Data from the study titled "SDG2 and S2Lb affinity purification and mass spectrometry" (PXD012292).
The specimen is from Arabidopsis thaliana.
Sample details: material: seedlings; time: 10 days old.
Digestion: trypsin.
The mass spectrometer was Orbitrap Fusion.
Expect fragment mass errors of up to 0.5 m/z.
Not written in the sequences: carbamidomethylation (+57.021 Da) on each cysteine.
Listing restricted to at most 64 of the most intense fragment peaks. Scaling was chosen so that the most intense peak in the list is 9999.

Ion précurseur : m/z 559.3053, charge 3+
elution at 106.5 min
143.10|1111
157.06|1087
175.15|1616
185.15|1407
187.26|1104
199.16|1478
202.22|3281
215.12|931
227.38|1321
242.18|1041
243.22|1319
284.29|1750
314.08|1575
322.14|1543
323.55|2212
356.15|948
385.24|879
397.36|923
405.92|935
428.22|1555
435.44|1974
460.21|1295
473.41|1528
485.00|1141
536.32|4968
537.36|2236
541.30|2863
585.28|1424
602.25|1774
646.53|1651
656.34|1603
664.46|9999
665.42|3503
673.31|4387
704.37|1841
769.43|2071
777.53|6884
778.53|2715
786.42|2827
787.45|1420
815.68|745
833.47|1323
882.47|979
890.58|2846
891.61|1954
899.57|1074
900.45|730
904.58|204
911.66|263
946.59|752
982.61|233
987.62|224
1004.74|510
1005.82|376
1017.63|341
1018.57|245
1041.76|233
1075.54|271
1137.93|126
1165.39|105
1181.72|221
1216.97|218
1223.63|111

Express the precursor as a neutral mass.
Neutral mass: 1674.894 Da; formula: (m/z − 1.00728) × 3.

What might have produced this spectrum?
SNEEAAAILIQTIFR
Estimated probability: 99%

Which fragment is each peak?
y1+ = 175.15, b2-NH3+ = 185.15, b2+ = 202.22, b3-NH3+ = 314.08, y2+ = 322.14, y3+ = 435.44, b4+ = 460.21, y4+ = 536.32, y4+ M+1 = 537.36, b6-NH3+ = 585.28, b6+ = 602.25, y5+ = 664.46, y5+ M+1 = 665.42, b7+ = 673.31, y6+ = 777.53, y6+ M+1 = 778.53, b8+ = 786.42, b8+ M+1 = 787.45, b9-NH3+ = 882.47, y7+ = 890.58, y7+ M+1 = 891.61, b9+ = 899.57, b9+ M+1 = 900.45, y11+ = 1216.97, b12-H2O+ = 1223.63

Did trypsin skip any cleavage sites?
No, none.